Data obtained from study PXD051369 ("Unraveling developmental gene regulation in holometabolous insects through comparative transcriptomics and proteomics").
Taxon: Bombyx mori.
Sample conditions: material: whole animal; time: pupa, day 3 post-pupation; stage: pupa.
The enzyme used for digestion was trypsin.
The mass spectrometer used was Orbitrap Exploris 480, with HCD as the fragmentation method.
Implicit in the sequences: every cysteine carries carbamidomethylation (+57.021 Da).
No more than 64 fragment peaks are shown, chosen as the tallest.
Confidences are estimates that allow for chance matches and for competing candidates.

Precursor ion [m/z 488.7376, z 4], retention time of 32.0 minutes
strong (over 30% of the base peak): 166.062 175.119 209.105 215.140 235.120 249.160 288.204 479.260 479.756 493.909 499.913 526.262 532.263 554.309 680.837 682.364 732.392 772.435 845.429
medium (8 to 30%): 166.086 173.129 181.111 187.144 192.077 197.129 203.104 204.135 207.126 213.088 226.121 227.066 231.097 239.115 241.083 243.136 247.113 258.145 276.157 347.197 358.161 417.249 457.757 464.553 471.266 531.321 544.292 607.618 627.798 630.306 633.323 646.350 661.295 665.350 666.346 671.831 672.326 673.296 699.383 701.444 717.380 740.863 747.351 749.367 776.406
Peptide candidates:
1) IEDPHTGDNKYQHEIR, probability 99%
PTMs: none
Calculated monoisotopic mass: 1950.9184 Da
Precursor error: +1.5 ppm
Intensity explained: 48%
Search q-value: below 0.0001
Neutral mass: 1950.921 Da
Order taken from the database: I1-E2, G7-D8, N9-K10
What each peak is: y1 175.119, y2 288.204, y3 417.249, y4 554.309, y5 682.364, y6 845.429, y8(2+) 544.292, y10(2+) 630.306, y11(2+) 680.837, y12(2+) 749.367, y12(3+) 499.913, y13(3+) 532.263, b2 243.136, b3 358.161, y11-H2O(2+) 671.831, y11-NH3(2+) 672.326, y12-NH3(2+) 740.863, a2 215.140, internal PH-CO 207.126, internal DP 213.088, internal PH 235.120, internal HT 239.115